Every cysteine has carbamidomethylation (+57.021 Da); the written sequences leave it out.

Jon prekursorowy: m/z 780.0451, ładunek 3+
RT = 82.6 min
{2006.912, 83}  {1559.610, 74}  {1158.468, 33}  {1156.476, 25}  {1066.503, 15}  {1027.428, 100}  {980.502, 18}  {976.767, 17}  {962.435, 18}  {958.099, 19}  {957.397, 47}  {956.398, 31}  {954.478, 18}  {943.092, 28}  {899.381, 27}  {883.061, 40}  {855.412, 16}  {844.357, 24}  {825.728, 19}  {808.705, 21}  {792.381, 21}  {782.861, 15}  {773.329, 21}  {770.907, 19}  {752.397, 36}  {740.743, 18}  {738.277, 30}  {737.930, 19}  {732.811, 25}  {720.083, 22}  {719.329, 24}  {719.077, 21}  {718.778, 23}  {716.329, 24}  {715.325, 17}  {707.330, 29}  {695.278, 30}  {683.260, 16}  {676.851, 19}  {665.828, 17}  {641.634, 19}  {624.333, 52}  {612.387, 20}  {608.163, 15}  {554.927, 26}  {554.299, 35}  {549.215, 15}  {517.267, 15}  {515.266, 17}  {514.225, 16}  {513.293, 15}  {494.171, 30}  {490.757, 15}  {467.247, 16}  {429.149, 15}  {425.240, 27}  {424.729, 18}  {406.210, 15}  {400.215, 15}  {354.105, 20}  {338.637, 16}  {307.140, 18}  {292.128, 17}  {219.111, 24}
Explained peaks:
219.111	b2
307.140	y2
406.210	y3
425.240	int. PVLD
494.171	int. GFCE
514.225	y9++
624.333	int. PVLDQA
695.278	y5
782.861	y14-H2O++
899.381	y7
956.398	y8
1027.428	y9
1156.476	y10
2006.912	y18
Potential peptides:
1. AFIPVLDQAQVEAGGFCEVCK (highly likely, 90%)
Mods: only the fixed ones
Formula: C103H160N26O32S2
Precursor mass error: +0.1 ppm
Share of listed intensity explained: 31%
Cleavages seen: 9 of 20

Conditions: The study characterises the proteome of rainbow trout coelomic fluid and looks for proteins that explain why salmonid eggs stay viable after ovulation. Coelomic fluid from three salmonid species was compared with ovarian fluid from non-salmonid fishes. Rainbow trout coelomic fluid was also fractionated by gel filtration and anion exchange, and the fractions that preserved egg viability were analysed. The digestion used trypsin. Source instrument: timsTOF Pro.